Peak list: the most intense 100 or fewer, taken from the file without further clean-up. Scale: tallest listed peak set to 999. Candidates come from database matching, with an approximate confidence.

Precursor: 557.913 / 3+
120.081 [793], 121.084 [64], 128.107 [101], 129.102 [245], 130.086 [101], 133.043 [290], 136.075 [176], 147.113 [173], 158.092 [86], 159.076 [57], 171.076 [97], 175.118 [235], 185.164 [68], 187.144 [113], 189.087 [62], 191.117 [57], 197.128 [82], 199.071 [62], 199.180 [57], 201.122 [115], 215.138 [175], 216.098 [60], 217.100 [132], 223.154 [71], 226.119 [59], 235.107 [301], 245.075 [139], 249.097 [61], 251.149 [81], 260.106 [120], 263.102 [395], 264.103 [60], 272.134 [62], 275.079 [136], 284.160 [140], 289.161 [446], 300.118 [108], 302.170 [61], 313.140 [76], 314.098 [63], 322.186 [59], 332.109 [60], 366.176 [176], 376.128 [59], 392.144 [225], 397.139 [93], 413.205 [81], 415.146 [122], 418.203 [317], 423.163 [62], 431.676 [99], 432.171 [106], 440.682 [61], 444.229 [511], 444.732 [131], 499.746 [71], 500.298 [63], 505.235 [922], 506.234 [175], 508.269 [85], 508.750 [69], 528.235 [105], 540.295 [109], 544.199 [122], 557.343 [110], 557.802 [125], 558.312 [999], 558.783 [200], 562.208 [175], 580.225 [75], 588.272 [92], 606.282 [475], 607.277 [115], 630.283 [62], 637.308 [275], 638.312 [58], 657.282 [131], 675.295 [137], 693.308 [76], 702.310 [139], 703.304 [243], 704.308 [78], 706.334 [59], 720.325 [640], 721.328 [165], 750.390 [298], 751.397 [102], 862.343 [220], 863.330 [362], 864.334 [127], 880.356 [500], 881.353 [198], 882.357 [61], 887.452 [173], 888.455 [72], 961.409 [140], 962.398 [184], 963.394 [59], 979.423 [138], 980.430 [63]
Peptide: FDESTIVC[+57.0215]NTSEGGR
Confidence in the match: 99%
Elemental formula: C67H106N20O28S; Intensity explained: 62%; Backbone bonds with an ion: 11 of 14; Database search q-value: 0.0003; From protein: Galectin-2 (Lgals2, Q9CQW5); Location: 50-64; Neutral mass: 1670.717 Da; Residues whose order the peaks leave open: F1-D2, S4-T5
Fragment matches: 120.081 = imm. F, 121.084 = imm. F 13C, 133.043 = imm. C(cam), 158.092 = y1-NH3, 171.076 = int. ST-H2O, 175.118 = y1, 187.144 = int. TI-CO, 189.087 = int. ST, 197.128 = int. TI-H2O, 215.138 = int. TI, 216.098 = int. NT, 235.107 = a2, 245.075 = int. DE, 260.106 = int. VC[+57.0215], 263.102 = b2, 264.103 = b2 13C, 272.134 = y3-NH3, 275.079 = int. C[+57.0215]N, 284.160 = int. STI-H2O, 289.161 = y3, 302.170 = int. STI, 314.098 = int. DES-H2O, 332.109 = int. DES, 376.128 = int. C[+57.0215]NT, 392.144 = b3, 418.203 = y4, 431.676 = y8-H2O²⁺, 432.171 = y8-NH3²⁺, 440.682 = y8²⁺, 505.235 = y5, 506.234 = y5 13C, 562.208 = b5-H2O, 580.225 = b5, 588.272 = y6-H2O, 606.282 = y6, 675.295 = b6-H2O, 693.308 = b6, 702.310 = y7-H2O, 703.304 = y7-NH3, 704.308 = y7-NH3 13C, 720.325 = y7, 721.328 = y7 13C, 862.343 = y8-H2O, 863.330 = y8-NH3, 864.334 = y8-NH3 13C, 880.356 = y8, 881.353 = y8 13C, 882.357 = y8 13C2, 961.409 = y9-H2O, 962.398 = y9-NH3, 963.394 = y9-NH3 13C, 979.423 = y9, 980.430 = y9 13C
Another precursor seems to contribute: VEHIEWFR, 2+, precursor 558.29. Ions: 322.186 = y2, 366.176 = b3, 508.269 = y3, 637.308 = y4, 750.390 = y5, 887.452 = y6

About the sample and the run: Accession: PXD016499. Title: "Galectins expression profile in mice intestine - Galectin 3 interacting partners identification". Species: Mus musculus. The sample: strain: C57BL/6; material: jejunum enterocytes. Proteins were proteolysed with trypsin. Fragmentation by HCD.